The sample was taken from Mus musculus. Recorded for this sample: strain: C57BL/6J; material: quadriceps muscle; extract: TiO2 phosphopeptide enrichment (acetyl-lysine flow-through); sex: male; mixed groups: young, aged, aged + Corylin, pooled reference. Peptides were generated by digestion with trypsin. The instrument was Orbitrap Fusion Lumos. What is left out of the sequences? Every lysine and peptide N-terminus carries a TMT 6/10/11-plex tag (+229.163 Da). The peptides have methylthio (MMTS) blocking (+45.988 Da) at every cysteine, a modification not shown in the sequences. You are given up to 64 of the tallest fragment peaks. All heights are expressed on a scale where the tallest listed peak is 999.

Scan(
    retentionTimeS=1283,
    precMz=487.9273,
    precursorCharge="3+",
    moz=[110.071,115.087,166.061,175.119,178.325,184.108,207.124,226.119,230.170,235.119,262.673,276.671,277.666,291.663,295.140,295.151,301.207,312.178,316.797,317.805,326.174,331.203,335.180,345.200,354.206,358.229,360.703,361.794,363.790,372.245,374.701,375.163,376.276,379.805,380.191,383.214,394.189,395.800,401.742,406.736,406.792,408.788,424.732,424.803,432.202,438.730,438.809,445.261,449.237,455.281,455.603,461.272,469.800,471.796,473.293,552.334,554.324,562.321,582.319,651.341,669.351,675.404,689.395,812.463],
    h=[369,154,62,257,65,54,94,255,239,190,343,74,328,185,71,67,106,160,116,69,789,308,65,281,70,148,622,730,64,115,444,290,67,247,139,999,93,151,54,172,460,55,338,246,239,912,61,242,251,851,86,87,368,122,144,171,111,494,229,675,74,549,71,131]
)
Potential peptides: {"AAT[+79.9663]PHLLHHR": "almost certain"}
Calculated mass: 1460.7605 Da; Matched intensity: 28%; Source protein: Zinc finger CCCH domain-containing protein 4 (Zc3h4, Q6ZPZ3); Position in protein: 38-47; Order not shown by the fragments: T3-P4
Peaks accounted for:
  175.119 y(1)+
  312.178 y(2)+
  449.237 y(3)+
  562.321 y(4)+
  675.404 y(5)+
  812.463 y(6)+
  406.736 y(6)++
  301.207 b(1)+
  372.245 b(2)+
  394.189 b(5)++
  295.151 y(2)-NH3+
  455.281 b(3)-H3PO4+
  552.334 b(4)-H3PO4+
  689.395 b(5)-H3PO4+
  345.200 b(5)-H3PO4++
  401.742 b(6)-H3PO4++
  110.071 immonium H
  230.170 cleaved tag